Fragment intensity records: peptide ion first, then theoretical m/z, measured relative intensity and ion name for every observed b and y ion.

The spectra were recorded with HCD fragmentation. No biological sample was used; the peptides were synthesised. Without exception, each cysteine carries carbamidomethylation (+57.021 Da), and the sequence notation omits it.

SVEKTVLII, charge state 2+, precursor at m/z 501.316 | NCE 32
132.1019 86 y1
187.1077 20 b2
245.1860 34 y2
316.1503 7 b3
444.2453 12 b4
545.2930 15 b5
644.3614 40 b6
686.4811 2 y6
757.4454 100 b7
815.5237 8 y7
870.5295 17 b8

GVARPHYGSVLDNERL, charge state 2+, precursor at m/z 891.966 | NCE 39
132.1019 5 y1
157.0972 33 b2
228.1343 14 b3
288.2030 35 y2
384.2354 81 b4
417.2456 10 y3
419.7196 18 b8^2
463.2356 37 b9^2
512.7698 11 b10^2
531.2885 100 y4
618.3470 25 b6
626.8253 16 b12^2
646.3155 15 y5
651.8255 7 y11^2
683.8467 6 b13^2
700.3519 8 y12^2
759.3995 9 y6
781.4104 13 b7
838.4318 7 b8
925.4639 9 b9
945.5000 8 y8
1002.5214 36 y9
1024.5323 15 b10
1137.6163 9 b11
1165.5848 46 y10
1252.6433 61 b12
1302.6437 17 y11
1366.6863 6 b13
1399.6964 45 y12
1495.7288 8 b14

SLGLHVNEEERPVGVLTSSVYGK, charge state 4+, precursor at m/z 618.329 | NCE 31
147.1128 5 y1
201.1234 27 b2
258.1448 5 b3
371.2289 4 b4
425.7245 7 b8^2
454.9295 75 y13^3
490.2458 14 b9^2
505.7795 25 y10^2
508.2878 8 b5
554.7671 6 b10^2
555.3137 6 y11^2
607.3562 10 b6
681.3441 4 b12^2
681.8906 100 y13^2
700.6955 5 y19^3
721.3992 10 b7
746.4119 10 y14^2
757.3973 17 y21^3
850.4418 20 b8
932.4760 3 y17^2
979.4843 25 b9
982.0102 3 y18^2
1010.5517 29 y10
1108.5270 34 b10

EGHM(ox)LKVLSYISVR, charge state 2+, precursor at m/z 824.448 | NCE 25
175.1190 30 y1
324.1302 23 b3
471.1656 21 b4
474.3035 14 y4
584.2497 18 b5
662.8865 28 y11^2
724.3988 35 y6
731.4160 100 y12^2
759.9267 35 y13^2
811.4131 20 b7
837.4828 38 y7
936.5513 64 y8
1064.6462 43 y9
1177.7303 24 y10
1324.7657 14 y11